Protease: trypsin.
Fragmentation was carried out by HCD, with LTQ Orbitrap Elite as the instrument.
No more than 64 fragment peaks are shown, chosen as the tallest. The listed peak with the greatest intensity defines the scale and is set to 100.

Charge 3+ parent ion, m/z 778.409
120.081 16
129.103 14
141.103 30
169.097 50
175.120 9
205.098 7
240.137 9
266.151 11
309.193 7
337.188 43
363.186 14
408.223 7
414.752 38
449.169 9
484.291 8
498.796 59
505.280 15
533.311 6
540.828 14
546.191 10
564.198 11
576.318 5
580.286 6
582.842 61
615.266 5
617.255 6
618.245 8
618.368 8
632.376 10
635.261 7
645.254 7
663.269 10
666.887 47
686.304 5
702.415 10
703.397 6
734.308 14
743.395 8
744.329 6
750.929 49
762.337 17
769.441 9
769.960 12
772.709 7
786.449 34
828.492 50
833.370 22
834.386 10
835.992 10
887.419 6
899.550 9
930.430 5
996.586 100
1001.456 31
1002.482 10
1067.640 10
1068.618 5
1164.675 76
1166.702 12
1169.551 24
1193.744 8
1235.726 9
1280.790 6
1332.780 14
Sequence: FGQ(deam)DDVVAPAPAPAPAPVVETKR
How sure: highly likely
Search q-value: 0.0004; Precursor neutral mass: 2332.205 Da; Stretches of unproven order: F1-G2, Q3-D4, P17-V18, E20-K22
Fragment annotation: 175.120 (y1); 533.311 (y4); 632.376 (y5); 828.492 (y7); 414.752 (y7^2); 899.550 (y8); 996.586 (y9); 498.796 (y9^2); 1067.640 (y10); 1164.675 (y11); 582.842 (y11^2); 1235.726 (y12); 618.368 (y12^2); 1332.780 (y13); 666.887 (y13^2); 702.415 (y14^2); 750.929 (y15^2); 786.449 (y16^2); 835.992 (y17^2); 205.098 (b2); 449.169 (b4); 564.198 (b5); 663.269 (b6); 762.337 (b7); 833.370 (b8); 930.430 (b9); 1001.456 (b10); 1169.551 (b12); 546.191 (b5-H2O); 645.254 (b6-H2O); 744.329 (b7-H2O); 141.103 (int(AP-CO)); 169.097 (int(AP)); 240.137 (int(APA)); 266.151 (int(PAP)); 337.188 (int(APAP)); 505.280 (int(PAPAPA)); 120.081 (Imm-F)